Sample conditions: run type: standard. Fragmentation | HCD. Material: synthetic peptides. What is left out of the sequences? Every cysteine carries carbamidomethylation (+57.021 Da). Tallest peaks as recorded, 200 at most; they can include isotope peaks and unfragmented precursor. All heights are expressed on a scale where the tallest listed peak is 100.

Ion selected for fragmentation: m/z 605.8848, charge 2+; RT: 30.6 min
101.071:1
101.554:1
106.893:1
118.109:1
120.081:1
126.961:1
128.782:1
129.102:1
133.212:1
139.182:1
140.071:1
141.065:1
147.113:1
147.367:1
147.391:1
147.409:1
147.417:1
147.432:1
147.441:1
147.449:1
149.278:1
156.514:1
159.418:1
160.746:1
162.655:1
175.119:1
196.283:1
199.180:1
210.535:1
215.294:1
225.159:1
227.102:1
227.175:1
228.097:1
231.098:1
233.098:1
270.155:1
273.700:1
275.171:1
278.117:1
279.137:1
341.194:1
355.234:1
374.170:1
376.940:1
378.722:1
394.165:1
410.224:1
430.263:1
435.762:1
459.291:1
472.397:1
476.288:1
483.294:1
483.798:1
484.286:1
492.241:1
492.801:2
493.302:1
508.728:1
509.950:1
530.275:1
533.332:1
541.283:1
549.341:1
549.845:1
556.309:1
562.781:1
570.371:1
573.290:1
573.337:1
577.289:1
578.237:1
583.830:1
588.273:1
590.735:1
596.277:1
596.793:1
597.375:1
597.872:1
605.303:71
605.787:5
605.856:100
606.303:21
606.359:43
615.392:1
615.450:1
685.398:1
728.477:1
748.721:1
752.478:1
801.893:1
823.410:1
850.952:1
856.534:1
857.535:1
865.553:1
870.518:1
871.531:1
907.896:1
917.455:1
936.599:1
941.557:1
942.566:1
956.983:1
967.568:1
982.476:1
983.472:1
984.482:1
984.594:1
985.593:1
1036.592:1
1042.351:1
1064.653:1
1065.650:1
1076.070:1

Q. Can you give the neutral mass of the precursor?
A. Neutral mass: 1209.755 Da; formula: (m/z − 1.00728) × 2.

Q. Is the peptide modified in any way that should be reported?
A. No, none to report.

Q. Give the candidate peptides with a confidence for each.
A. LLQQIRLAQK [near certain, 99%]

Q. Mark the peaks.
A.
| m/z | ion |
|---|---|
| 147.113 | y1 |
| 275.171 | y2 |
| 459.291 | y4 |
| 615.392 | y5 |
| 728.477 | y6 |
| 856.534 | y7 |
| 984.594 | y8 |
| 492.801 | y8++ |
| 549.341 | y9++ |
| 227.175 | b2 |
| 355.234 | b3 |
| 483.294 | b4 |
| 752.478 | b6 |
| 865.553 | b7 |
| 936.599 | b8 |
| 1064.653 | b9 |
| 129.102 | y1-H2O |
| 967.568 | y8-NH3 |
| 484.286 | y8-NH3++ |
| 199.180 | a2 |
| 597.375 | precursor-NH3++ |
| 101.071 | imm(Q) |
| 493.302 | y8++ isotope |
| 549.845 | y9++ isotope |
| 597.872 | precursor-NH3++ isotope |
| 857.535 | y7 isotope |
| 985.593 | y8 isotope |
| 1065.650 | b9 isotope |

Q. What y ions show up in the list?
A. y1, y2, y4, y5, y6, y7, y8 and y9.

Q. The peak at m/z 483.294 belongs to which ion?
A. The annotation at m/z 483.294 is b4, which stands for the first 4 residues (LLQQ), charge 1+.